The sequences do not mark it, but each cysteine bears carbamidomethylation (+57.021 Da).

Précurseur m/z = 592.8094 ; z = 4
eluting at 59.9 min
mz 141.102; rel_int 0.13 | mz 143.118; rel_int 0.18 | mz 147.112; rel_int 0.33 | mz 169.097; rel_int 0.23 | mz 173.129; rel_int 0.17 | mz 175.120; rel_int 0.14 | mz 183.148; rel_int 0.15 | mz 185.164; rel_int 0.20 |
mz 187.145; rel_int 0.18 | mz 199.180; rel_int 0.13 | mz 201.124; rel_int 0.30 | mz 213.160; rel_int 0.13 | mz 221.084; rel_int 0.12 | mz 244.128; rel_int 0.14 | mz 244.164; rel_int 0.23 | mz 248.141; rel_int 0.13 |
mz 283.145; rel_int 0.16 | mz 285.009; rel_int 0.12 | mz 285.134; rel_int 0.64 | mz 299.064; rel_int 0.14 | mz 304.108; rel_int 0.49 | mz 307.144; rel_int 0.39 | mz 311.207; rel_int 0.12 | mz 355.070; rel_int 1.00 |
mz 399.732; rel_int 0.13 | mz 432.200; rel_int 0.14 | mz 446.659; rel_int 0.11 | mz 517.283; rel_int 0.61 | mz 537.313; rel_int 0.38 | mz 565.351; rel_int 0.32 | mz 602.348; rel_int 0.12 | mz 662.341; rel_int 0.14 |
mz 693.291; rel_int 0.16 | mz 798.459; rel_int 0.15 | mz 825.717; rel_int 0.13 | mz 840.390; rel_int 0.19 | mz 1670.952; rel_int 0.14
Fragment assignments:
- y1, 147.11
- y2, 307.14
- y4, 517.28
- y7, 798.46
- y7++, 399.73
- b2, 285.13
- b3, 432.20
Plausible peptides:
  FHFGESLSTHKGEIPALPLCK, probability 0.90
PTMs: only the fixed ones; Formula: C108H166N28O30S; Calculated mass: 2367.2045 Da; Share of listed intensity explained: 28%; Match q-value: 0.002; Residues whose order the peaks leave open: F1-H2, G4-I14, P15-L17, P18-L19

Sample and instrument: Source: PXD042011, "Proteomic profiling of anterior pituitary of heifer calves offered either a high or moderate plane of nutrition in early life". The material is from Bos taurus. Proteolysis: trypsin. These are HCD spectra acquired on Q Exactive HF.